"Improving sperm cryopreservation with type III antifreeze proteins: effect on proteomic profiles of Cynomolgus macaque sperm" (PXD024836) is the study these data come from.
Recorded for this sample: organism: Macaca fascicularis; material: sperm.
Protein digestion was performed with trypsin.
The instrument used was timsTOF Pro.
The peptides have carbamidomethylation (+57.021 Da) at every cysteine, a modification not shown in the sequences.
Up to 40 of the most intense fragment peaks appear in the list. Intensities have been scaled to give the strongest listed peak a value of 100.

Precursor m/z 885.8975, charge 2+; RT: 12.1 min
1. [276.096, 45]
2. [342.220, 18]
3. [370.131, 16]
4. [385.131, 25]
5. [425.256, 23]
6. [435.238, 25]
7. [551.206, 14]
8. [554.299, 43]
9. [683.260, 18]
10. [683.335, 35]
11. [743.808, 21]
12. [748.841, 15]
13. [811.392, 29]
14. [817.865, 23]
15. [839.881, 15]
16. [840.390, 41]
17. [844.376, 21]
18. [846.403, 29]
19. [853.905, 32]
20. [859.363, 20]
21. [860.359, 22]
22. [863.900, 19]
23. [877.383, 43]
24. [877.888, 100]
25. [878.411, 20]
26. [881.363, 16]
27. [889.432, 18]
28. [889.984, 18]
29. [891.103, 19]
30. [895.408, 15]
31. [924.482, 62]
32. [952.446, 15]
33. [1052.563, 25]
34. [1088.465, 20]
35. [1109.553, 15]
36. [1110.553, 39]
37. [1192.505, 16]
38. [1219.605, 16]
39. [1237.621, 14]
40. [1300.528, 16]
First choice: M[Oxidation]QEEQGQLQEELHR
P(correct): 99%
Lower-ranked matches: none
Modified residues: oxidation on M1; Molecular formula: C71H115N23O28S; Precursor mass error: -11.2 ppm; Backbone bonds with an ion: 9 of 13; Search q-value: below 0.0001; Order taken from the database: M1-Q2, L12-R14
Assigned peaks:
y3 425.26
y4 554.30
y5 683.34
y6 811.39
y7 924.48
y8 1052.56
y9 1109.55
y10 1237.62
b2 276.10
b9 1088.47
y10-H2O 1219.61
precursor-CH4SO++ 853.91
precursor-NH3++ 877.38